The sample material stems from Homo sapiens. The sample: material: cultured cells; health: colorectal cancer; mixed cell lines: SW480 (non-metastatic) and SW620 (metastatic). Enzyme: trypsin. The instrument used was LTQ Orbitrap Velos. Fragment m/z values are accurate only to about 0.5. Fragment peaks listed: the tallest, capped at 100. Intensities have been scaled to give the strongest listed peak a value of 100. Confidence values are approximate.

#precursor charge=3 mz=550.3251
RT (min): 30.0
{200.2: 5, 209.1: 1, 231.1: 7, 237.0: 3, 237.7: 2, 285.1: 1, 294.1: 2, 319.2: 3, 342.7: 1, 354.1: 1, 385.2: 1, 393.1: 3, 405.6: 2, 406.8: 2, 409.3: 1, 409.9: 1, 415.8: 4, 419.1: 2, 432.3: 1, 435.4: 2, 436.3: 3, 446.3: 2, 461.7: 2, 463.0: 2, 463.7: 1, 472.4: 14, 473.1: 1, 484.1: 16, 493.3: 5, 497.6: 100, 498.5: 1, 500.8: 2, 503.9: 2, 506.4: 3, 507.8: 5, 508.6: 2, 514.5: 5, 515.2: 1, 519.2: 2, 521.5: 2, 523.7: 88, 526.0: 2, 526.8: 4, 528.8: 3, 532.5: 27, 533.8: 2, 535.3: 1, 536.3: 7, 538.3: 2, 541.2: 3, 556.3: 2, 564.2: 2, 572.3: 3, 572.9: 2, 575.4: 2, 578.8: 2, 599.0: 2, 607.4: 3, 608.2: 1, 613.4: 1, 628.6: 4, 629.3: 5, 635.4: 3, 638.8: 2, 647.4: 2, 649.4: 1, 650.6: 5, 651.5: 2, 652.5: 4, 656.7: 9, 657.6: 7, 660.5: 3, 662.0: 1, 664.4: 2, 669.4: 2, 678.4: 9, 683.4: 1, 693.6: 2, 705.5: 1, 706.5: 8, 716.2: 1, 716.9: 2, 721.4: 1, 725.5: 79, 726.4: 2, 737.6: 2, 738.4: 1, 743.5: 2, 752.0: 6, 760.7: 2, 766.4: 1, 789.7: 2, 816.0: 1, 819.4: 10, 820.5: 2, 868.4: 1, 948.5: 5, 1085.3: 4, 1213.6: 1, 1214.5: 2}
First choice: AKHVKHELAEIVFK
ID confidence: 99%
Runners-up: nothing close
Modified residues: none; Calculated monoisotopic mass: 1647.9461 Da; Precursor mass error: +4.5 ppm; Intensity explained: 34%; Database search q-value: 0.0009; Protein match: Small ribosomal subunit protein uS17m (MRPS17, Q9Y2R5); Species: Homo sapiens; Measured neutral mass: 1647.953 Da
Fragment assignments: 393.1: y3, 506.4: y4, 635.4: y5, 706.5: y6, 819.4: y7, 948.5: y8, 607.4: y10²⁺, 656.7: y11²⁺, 725.5: y12²⁺, 484.1: y12³⁺, 200.2: b2, 436.3: b4, 564.2: b5, 415.8: b7²⁺, 472.4: b8²⁺, 507.8: b9²⁺, 572.3: b10²⁺, 678.4: b12²⁺, 752.0: b13²⁺, 319.2: b3-H2O, 820.5: y7 isotope